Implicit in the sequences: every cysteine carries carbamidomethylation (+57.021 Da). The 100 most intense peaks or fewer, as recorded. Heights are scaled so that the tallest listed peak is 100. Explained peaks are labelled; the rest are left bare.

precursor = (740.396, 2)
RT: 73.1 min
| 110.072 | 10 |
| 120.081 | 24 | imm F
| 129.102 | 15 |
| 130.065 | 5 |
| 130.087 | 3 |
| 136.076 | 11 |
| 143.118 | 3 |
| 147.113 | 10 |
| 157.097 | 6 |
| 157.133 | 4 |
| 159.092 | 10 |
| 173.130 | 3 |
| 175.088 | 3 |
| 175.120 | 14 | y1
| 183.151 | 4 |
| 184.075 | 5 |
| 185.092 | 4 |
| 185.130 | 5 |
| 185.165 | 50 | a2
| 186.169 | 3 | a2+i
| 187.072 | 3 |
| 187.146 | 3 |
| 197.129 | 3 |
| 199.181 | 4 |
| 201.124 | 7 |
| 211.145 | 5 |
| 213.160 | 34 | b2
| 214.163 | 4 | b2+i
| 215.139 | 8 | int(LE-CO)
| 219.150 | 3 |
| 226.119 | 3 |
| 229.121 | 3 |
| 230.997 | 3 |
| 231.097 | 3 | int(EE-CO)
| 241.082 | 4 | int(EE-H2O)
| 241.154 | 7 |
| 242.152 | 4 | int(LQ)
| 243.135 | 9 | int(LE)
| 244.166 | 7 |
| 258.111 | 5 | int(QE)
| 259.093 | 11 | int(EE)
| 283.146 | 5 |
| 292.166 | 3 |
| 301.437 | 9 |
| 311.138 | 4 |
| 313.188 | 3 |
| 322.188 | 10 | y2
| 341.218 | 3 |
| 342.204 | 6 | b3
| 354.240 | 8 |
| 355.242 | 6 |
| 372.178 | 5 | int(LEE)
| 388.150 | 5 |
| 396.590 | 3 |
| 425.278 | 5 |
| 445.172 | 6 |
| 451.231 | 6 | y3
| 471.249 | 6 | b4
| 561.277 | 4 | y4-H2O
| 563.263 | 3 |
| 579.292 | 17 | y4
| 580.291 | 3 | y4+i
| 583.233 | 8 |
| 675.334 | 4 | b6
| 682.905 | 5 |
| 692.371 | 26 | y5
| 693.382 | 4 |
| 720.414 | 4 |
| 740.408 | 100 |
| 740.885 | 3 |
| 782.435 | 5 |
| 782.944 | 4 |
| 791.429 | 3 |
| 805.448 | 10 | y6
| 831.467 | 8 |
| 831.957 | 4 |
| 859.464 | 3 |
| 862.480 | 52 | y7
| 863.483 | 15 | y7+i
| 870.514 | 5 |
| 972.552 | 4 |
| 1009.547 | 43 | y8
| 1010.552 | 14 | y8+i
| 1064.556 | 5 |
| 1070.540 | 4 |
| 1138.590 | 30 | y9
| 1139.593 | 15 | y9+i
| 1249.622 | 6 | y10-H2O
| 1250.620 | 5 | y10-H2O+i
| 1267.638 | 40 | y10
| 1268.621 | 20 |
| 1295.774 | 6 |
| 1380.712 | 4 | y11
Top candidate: VLEEFGLLQEFR (confident, 99%)
Mods: none
Intensity explained: 55%
Backbone bonds with an ion: 11 of 11
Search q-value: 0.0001
Source protein: exodeoxyribonuclease III (plex9.1, E7FAN2)
Position in protein: 162-173
Taxon: Danio rerio
Measured neutral mass: 1478.777 Da
Residues the ladder does not order: none

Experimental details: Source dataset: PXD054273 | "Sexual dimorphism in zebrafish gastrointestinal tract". Sampled organism(s): Danio rerio. Conditions of this sample: material: gastrointestinal tract. Proteins were proteolysed with trypsin. Data were collected with HCD fragmentation on Q Exactive HF.